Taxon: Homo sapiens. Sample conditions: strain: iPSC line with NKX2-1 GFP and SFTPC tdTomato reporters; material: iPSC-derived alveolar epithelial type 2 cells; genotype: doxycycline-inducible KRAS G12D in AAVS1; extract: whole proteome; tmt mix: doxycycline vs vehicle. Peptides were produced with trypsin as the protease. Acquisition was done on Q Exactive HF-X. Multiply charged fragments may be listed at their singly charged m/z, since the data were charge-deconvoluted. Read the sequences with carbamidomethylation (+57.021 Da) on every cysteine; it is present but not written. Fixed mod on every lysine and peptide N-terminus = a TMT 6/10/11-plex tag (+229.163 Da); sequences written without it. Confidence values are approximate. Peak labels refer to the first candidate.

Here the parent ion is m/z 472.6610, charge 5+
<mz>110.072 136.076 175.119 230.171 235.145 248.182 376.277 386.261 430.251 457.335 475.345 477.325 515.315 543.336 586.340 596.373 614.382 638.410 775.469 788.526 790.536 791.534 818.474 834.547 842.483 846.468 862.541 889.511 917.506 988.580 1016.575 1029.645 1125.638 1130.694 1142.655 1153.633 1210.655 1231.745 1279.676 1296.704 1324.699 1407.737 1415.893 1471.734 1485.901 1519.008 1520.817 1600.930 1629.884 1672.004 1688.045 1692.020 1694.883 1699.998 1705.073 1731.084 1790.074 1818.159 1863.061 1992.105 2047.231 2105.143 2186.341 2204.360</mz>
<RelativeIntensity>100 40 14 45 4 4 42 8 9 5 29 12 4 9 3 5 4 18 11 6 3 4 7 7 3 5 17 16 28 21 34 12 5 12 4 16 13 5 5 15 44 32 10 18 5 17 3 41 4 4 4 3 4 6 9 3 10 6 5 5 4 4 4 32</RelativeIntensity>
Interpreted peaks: y1 +K 376.277, y2 +V 475.345, y3 +Y 638.410, y4 +H 775.469, b2 +ER 515.315, b5 +PAY 846.468, b6 +A 917.506, b7 +V 1016.575, b8 +H 1153.633, b9 +G 1210.655, b10 +N 1324.699, b11 +M[Oxidation] 1471.734, y2-H2O 457.335, y8-CH4SO 1142.655, b11-CH4SO 1407.737, b12-CH4SO 1520.817, a5 818.474, a6 889.511, a7 988.580, a8 1125.638, a10 1296.704, immonium H 110.072, immonium Y 136.076, whole tag 230.171
Peptide: ERPAYAVHGNM[Oxidation]LHYVK (prob. 0.99)
Modified residues: oxidation on M11 | Molecular formula: C101[13C]8H169N27[15N]2O27S | Share of listed intensity explained: 63% | Cleavages seen: 12 of 15 | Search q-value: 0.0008 | Protein: Coatomer subunit alpha (COPA, P53621) | Residues: 322-337 | Protein's organism: Homo sapiens | Neutral mass: 2358.269 Da